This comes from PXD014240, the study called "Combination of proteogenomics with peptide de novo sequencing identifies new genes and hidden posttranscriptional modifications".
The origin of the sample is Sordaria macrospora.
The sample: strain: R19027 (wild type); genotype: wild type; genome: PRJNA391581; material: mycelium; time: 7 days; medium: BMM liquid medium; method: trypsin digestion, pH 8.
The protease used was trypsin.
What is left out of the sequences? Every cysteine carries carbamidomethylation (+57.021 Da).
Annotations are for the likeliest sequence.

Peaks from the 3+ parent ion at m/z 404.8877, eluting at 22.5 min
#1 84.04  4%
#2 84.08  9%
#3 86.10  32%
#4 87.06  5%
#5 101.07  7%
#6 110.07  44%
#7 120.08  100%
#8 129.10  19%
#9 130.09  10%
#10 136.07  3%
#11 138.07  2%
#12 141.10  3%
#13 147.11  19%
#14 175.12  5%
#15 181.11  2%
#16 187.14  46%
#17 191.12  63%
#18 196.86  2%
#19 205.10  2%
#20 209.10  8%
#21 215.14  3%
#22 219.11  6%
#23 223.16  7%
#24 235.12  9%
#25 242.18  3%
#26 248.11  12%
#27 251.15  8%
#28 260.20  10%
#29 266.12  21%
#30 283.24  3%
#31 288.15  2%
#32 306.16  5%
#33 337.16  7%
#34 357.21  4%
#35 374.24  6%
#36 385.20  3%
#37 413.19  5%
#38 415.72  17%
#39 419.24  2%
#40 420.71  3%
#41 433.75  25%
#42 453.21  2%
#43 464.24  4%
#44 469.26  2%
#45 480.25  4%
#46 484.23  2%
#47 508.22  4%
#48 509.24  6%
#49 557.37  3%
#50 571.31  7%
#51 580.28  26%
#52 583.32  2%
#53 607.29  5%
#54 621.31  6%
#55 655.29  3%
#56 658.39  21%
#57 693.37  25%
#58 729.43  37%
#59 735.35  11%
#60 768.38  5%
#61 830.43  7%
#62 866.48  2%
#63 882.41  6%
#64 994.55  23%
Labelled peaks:
K-NH3 immonium 84.08
L/I immonium 86.10
N immonium 87.06
H immonium 110.07
F immonium 120.08
y(1)-H2O 129.10
y(1)-NH3 130.09
y(1) 147.11
int(AH-CO) 181.11
a(2) 191.12
int(FG) 205.10
int(AH) 209.10
b(2) 219.11
y(2)-H2O 242.18
y(2) 260.20
int(GAH) 266.12
int(GAHA) 337.16
y(3)-NH3 357.21
y(3) 374.24
int(FGAH) 413.19
y(8)++ 433.75
y(9)++ 469.26
b(5) 484.23
y(11)++ 571.31
y(6) 658.39
y(7) 729.43
y(8) 866.48
y(10) 994.55
Peptide candidates:
* AFGAHAGNLNLK | secure
Mods: none | Elemental formula: C54H85N17O15 | Error: +0.1 ppm | Explained intensity: 65% | Bonds covered: 9 of 11 | Source protein: Protein disulfide-isomerase (SMACR_00384, A0A8S8ZR77) | Taxon: Sordaria macrospora | Observed mass: 1211.641 Da | Order taken from the database: G7-L9